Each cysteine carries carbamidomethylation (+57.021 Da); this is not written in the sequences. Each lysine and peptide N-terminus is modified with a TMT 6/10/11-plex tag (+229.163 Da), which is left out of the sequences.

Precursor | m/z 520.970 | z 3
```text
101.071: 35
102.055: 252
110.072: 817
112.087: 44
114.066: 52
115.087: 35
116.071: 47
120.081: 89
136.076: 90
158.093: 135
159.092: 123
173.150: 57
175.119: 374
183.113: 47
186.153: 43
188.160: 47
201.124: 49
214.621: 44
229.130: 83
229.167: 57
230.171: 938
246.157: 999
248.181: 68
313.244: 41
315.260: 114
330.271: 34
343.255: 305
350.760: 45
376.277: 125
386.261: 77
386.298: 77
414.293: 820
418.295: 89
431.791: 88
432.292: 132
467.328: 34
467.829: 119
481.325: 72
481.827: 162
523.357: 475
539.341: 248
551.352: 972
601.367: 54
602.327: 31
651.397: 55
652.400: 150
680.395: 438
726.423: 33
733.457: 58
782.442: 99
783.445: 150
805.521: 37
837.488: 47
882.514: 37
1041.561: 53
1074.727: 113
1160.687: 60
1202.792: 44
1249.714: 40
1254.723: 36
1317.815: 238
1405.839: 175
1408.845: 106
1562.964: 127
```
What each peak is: 539.341 y2 | 782.442 y4 | 343.255 b1 | 414.293 b2 | 551.352 b3 | 680.395 b4 | 315.260 a1 | 386.298 a2 | 523.357 a3 | 652.400 a4 | 601.367 int(GWK) | 102.055 E immonium | 110.072 H immonium | 136.076 Y immonium | 159.092 W immonium | 230.171 intact tag
Proposed peptide: LAHEVGWKY (prob. 98%)
Modified residues: only the fixed ones
Calculated monoisotopic mass: 1559.8866 Da
Cleavages seen: 6 of 8
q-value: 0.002
Organism: Homo sapiens
Peptide ends: one end was not made by the enzyme

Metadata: The sample comes from Homo sapiens. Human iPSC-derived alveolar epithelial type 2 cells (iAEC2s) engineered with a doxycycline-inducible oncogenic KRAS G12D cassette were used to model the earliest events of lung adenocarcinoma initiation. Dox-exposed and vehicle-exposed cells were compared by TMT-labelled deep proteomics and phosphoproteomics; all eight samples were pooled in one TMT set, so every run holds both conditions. Sample details: strain: iPSC line with NKX2-1 GFP and SFTPC tdTomato reporters; material: iPSC-derived alveolar epithelial type 2 cells; genotype: doxycycline-inducible KRAS G12D in AAVS1; extract: whole proteome; tmt mix: doxycycline vs vehicle. Digest: trypsin. MS/MS acquired on Q Exactive HF-X. Where isotope peaks gave a fragment's charge, it was converted to its singly charged m/z.